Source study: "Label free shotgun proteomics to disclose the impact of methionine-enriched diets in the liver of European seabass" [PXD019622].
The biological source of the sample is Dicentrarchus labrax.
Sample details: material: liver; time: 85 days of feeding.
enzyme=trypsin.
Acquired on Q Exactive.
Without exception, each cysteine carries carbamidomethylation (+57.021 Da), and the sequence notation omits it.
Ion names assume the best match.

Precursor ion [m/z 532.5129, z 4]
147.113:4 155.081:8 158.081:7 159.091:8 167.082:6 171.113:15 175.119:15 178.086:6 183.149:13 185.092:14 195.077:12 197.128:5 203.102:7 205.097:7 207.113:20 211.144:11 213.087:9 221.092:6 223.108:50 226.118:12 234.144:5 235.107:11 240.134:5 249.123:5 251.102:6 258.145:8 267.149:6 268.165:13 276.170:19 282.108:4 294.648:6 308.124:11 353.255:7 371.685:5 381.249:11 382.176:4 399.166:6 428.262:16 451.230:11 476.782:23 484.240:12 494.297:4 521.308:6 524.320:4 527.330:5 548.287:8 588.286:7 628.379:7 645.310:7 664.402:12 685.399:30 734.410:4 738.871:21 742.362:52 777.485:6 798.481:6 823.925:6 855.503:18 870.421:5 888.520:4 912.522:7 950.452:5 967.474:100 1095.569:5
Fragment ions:
175.119 y1
451.230 y3
226.118 y3 2+
588.286 y4
294.648 y4 2+
645.310 y5
742.362 y6
371.685 y6 2+
870.421 y7
967.474 y8
484.240 y8 2+
1095.569 y9
548.287 y9 2+
738.871 y12 2+
823.925 y14 2+
950.452 y8-NH3
213.087 b2-H2O
203.102 a2
240.134 internal-GLS-H2O
258.145 internal-GLS
308.124 internal-SYG
382.176 internal-SFF
Rank 1: ETSYGLSFFKPQPGHFER (secure, 99%)
PTMs: none; Elemental formula: C99H139N25O28; Calculated mass: 2126.0221 Da; Intensity explained: 42%; Backbone bonds with an ion: 10 of 17; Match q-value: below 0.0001